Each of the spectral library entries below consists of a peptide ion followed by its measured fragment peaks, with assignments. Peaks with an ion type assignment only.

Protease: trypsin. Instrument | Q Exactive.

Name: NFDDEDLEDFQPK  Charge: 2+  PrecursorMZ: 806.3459
120.0810 (100.0)(Imm-F)  129.1024 (14.5)(y1-H2O)  130.0864 (3.0)(y1-NH3)  147.1128 (14.7)(y1)  234.1238 (61.4)(a2)  235.1076 (11.0)(internal-FD-CO)
243.1344 (3.2)(internal-LE)  244.1655 (44.1)(y2)  245.0766 (3.3)(internal-DE)  245.0920 (14.1)(b2-NH3)  262.1185 (18.5)(b2)  263.1023 (4.4)(internal-FD)
342.0933 (4.1)(internal-DDE-H2O)  354.2133 (5.0)(y3-H2O)  355.1978 (4.6)(y3-NH3)  360.1029 (3.8)(internal-DDE)  473.1887 (3.1)(internal-DEDL)  519.2926 (13.3)(y4)
763.3612 (5.8)(y6)  991.4709 (3.9)(y8)  1235.5433 (5.1)(y10)  1350.5676 (9.4)(y11)
Conf.: 0.99

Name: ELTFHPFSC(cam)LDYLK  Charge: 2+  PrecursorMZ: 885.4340
129.1022 (46.7)(y1-H2O)  130.0864 (53.1)(y1-NH3)  136.0758 (94.0)(Imm-Y)  147.1127 (60.5)(y1)  215.1391 (52.9)(a2)  225.1233 (9.0)(b2-H2O)
243.1339 (31.6)(b2)  257.1394 (10.0)(internal-FH-CO)  260.1965 (32.4)(y2)  285.1344 (11.1)(internal-FH)  326.1707 (54.4)(b3-H2O)  332.1605 (8.0)(internal-PFS)
344.1811 (28.6)(b3)  423.2601 (20.9)(y3)  538.2866 (10.8)(y4)  600.3135 (30.6)(a5)  610.2987 (21.8)(b5-H2O)  628.3088 (22.4)(b5)
720.3008 (8.5)(internal-PFSC(cam)LD)  898.4349 (7.9)(y7)  1045.4965 (8.7)(y8)  1142.5538 (100.0)(y9)  1279.6123 (16.6)(y10)  1347.5988 (25.8)(b11)
Conf.: 0.99

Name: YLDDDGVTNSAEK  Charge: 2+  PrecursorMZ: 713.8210
129.1024 (3.5)(y1-H2O)  130.0865 (2.4)(y1-NH3)  136.0758 (100.0)(Imm-Y)  147.1130 (4.2)(y1)  201.1233 (1.7)(internal-VT)  229.1186 (2.3)(internal-LD)
231.0615 (1.8)(internal-DD)  249.1596 (66.9)(a2)  258.1449 (3.8)(y2-H2O)  276.1558 (3.0)(y2)  277.1548 (10.6)(b2)  346.0883 (1.8)(internal-DDD)
347.1923 (2.2)(y3)  392.1816 (4.0)(b3)  403.1093 (2.1)(internal-DDDG)  434.2247 (6.2)(y4)  548.2676 (4.9)(y5)  649.3151 (14.5)(y6)
748.3846 (2.3)(y7)  805.4053 (10.1)(y8)  920.4332 (6.3)(y9)  1035.4602 (6.8)(y10)  1132.4744 (3.2)(y11-H2O)  1150.4860 (26.7)(y11)
1263.5706 (3.4)(y12)
Conf.: 0.99

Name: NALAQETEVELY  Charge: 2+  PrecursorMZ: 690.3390
101.0715 (9.1)(Imm-Q)  102.0555 (34.7)(Imm-E)  136.0758 (89.0)(Imm-Y)  158.0925 (19.9)(a2)  182.0814 (100.0)(y1)  186.0876 (23.4)(b2)
200.1030 (6.9)(internal-AQ)  201.1235 (8.2)(internal-EV-CO)  213.0871 (8.0)(internal-ET-H2O)  215.1390 (13.9)(internal-EL-CO)  229.1185 (19.6)(internal-EV)  231.0974 (7.1)(internal-ET)
243.1341 (9.1)(internal-EL)  258.1085 (8.3)(internal-QE)  271.1765 (7.1)(a3)  295.1653 (35.7)(y2)  299.1713 (37.5)(b3)  370.2083 (11.9)(b4)
627.3090 (9.3)(b6)  839.3878 (10.1)(b8-H2O)  857.3983 (18.7)(b8)  956.4676 (4.1)(b9)
Conf.: 0.99